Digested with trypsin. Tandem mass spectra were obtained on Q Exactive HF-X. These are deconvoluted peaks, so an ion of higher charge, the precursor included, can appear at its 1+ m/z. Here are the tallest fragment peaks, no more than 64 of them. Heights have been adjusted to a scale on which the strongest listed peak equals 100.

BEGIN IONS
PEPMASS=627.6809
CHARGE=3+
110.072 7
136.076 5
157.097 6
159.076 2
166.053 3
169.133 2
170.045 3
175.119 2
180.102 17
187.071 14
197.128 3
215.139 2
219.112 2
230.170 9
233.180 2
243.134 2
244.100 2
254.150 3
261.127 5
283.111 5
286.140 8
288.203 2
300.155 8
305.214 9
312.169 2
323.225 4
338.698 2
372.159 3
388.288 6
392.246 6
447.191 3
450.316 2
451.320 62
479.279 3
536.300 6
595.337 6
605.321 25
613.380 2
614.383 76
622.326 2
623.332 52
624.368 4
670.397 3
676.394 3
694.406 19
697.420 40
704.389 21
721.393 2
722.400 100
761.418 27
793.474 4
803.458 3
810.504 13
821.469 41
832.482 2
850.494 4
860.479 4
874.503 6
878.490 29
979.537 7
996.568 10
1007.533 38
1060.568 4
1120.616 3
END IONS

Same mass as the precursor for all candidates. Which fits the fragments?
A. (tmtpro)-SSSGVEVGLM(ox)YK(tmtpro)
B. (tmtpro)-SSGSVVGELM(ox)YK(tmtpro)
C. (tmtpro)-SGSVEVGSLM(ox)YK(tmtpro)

B

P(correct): 99%
Peak labels: y1 = 451.320; y2 = 614.383; y3 = 761.418; y4 = 874.503; y6 = 1060.568; b1 = 392.246; b2 = 479.279; b3 = 536.300; b4 = 623.332; b5 = 722.400; b6 = 821.469; b7 = 878.490; b8 = 1007.533; b9 = 1120.616; y3-CH4SO = 697.420; y4-CH4SO = 810.504; y6-CH4SO = 996.568; b4-H2O = 605.321; b5-H2O = 704.389; b6-H2O = 803.458; b7-H2O = 860.479; a4 = 595.337; a5 = 694.406; a6 = 793.474; a7 = 850.494; a8 = 979.537; internal-VG = 157.097; internal-GE-CO = 159.076; internal-GE = 187.071; internal-EL-CO = 215.139; internal-EL = 243.134; internal-LM(ox) = 261.127; internal-VGE = 286.140; internal-GEL = 300.155; internal-GELM(ox) = 447.191; imm Y = 136.076; tag ion = 305.214